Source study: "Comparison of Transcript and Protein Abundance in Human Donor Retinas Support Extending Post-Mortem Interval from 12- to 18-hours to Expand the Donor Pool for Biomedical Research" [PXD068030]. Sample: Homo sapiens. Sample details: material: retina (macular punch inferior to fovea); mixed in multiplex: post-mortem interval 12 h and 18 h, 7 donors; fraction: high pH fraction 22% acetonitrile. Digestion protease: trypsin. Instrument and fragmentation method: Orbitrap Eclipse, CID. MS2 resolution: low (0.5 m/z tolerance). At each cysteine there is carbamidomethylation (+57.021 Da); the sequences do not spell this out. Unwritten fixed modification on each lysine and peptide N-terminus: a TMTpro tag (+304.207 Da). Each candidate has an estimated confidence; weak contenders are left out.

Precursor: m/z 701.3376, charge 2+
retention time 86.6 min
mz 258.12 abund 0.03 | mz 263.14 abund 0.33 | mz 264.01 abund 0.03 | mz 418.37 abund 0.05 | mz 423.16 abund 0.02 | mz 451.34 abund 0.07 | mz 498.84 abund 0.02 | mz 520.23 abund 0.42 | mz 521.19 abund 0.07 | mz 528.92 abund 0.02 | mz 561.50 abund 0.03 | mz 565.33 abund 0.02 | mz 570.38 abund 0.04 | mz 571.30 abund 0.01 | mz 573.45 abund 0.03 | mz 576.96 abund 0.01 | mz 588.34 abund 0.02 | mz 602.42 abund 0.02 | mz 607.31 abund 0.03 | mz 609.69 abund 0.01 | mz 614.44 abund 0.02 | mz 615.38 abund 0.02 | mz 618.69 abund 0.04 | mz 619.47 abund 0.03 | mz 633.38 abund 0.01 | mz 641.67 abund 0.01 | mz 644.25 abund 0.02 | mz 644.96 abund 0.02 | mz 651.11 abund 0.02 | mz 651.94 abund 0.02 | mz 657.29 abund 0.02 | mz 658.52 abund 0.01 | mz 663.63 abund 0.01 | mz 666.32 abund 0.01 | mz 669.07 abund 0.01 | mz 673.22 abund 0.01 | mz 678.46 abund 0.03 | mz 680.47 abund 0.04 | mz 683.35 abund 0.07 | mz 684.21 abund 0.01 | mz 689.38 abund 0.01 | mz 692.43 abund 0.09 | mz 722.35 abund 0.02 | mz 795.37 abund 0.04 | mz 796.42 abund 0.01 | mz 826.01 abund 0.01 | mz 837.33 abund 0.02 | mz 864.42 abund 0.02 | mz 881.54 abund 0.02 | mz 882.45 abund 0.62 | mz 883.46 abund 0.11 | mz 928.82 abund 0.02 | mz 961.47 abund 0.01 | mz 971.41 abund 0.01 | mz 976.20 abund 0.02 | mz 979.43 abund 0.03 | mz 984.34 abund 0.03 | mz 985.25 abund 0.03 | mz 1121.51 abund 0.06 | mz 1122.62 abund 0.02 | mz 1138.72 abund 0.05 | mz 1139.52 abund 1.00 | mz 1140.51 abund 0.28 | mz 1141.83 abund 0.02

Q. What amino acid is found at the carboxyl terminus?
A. Phenylalanine, F.

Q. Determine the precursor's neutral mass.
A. 1400.661 Da. Working: subtract the proton mass 1.00728 from the m/z, then multiply by 2.

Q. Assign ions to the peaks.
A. 263.14 y2, 418.37 b1, 423.16 y3, 520.23 y4, 521.19 y4 isotope, 565.33 b2, 607.31 y5, 680.47 b3, 692.43 precursor-18(2+), 795.37 b4, 796.42 b4 isotope, 882.45 b5, 883.46 b5 isotope, 979.43 b6, 984.34 y8, 1121.51 b7-18, 1122.62 b7-18 isotope, 1139.52 b7, 1140.51 b7 isotope

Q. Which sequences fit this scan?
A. IFDDSPCPF, firm, 99%

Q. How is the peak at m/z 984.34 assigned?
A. The annotation at m/z 984.34 is y8, which stands for the last 8 residues (FDDSPCPF), charge 1+.

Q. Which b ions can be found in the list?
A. b1, b2, b3, b4, b5, b6 and b7.

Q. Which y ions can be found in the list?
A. y2, y3, y4, y5 and y8.